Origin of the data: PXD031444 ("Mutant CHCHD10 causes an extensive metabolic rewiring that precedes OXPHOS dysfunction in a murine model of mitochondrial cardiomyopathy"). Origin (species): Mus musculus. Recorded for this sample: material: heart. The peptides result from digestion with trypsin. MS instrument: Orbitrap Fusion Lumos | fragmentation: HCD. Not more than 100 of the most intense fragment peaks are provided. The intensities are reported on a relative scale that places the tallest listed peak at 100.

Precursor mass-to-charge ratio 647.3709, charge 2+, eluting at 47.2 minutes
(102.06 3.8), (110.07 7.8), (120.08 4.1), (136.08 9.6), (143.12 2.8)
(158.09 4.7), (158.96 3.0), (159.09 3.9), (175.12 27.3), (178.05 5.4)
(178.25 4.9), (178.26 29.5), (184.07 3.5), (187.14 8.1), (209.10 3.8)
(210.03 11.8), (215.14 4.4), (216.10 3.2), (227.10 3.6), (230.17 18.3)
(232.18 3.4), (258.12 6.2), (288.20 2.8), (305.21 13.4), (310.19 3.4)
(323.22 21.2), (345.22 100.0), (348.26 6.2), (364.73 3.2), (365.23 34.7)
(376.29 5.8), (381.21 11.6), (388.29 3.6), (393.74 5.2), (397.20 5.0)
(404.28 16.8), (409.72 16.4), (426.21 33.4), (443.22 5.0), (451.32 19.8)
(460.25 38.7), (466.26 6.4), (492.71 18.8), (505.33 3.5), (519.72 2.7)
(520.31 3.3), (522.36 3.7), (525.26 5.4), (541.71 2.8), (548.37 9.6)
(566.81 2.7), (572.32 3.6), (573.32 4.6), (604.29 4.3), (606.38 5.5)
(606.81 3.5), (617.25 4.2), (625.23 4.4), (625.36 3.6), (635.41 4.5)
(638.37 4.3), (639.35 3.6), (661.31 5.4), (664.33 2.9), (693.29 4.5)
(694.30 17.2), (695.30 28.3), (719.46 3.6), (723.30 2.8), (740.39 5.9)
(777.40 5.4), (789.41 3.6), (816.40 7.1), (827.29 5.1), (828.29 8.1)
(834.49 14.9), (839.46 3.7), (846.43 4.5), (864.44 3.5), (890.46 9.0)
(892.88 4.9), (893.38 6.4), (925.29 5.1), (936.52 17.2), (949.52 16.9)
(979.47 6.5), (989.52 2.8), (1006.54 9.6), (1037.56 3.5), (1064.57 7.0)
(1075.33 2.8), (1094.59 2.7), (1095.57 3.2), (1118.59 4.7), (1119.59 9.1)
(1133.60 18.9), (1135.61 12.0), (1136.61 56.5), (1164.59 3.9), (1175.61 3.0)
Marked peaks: y_3 (345.22); y_4 (460.25); y_1 (175.12); b_6 (949.52); b_1 (404.28); b_5 (834.49); tag ion (305.21); b_7 (1006.54); y_8 (890.46); a_1 (376.29); b_3 (606.38); y_4-NH3 (443.22); y_1-NH3 (158.09); parent-H2O^2 (638.37); y_7 (789.41); b_4 (719.46); b_2 (505.33); y_2 (288.20)
Best hit: (+304.21)-VTTLDN(+0.98)GLR - 0.99
Mods: a TMTpro tag on the N-terminus and deamidation on N6; Calculated mass: 1292.7261 Da; Mass error: +0.9 ppm; Intensity explained: 30%; Cleavages seen: 8 of 8; Measured neutral mass: 1292.727 Da; Order not fixed by the main ion series: none